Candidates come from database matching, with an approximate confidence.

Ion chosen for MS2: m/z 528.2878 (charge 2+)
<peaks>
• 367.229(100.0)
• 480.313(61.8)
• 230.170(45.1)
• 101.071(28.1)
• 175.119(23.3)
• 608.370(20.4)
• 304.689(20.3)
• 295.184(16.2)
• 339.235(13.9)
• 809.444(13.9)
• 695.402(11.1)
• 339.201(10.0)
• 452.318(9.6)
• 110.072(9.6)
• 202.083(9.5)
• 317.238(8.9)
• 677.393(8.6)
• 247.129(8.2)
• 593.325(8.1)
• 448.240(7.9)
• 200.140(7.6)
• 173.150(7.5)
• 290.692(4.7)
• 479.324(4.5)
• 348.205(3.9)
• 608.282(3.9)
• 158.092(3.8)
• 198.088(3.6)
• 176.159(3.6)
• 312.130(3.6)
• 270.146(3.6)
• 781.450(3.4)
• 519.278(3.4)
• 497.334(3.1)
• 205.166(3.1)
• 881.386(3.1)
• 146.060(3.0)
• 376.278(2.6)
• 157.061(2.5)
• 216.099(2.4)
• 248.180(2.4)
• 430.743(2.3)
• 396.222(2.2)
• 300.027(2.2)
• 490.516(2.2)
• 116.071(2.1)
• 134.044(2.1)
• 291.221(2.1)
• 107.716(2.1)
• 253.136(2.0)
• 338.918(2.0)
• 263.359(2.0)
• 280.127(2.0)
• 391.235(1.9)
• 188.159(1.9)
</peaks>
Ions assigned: {"134.04": "y1+", "247.13": "y2+", "367.23": "b1+", "480.31": "b2+", "608.37": "b3+", "695.40": "b4+", "348.21": "b4++", "809.44": "b5+", "677.39": "b4-H2O+", "339.20": "b4-H2O++", "396.22": "b5-H2O++", "339.24": "a1+", "452.32": "a2+", "781.45": "a5+", "519.28": "parent-H2O++", "198.09": "internal-QS-H2O", "202.08": "internal-SN", "216.10": "internal-QS", "101.07": "imm(Q)", "110.07": "imm(H)", "230.17": "cleaved tag"}
Suggested sequence: (+229.16)-HIQSNLD
Confidence in the match: 98%
Other possibilities: none
Modified residues: a TMT 6/10/11-plex tag on the N-terminus
Chemical formula: C42[13C]4H75N12[15N]O15
Monoisotopic mass: 1054.5610 Da
Mass error: +0.0 ppm
Cleavages seen: 6 of 6
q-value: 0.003
Protein match: Serine/threonine-protein kinase Chk1 (CHEK1, O14757)
Organism: Homo sapiens
Order not shown by the fragments: none

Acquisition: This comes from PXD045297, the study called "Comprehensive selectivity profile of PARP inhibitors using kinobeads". Source species: Homo sapiens. Sample details: material: lysate mix of HEK293, K-562, HepG2 cells and placenta; method: kinobeads pull-down, TMT labelled. For digestion, trypsin was used.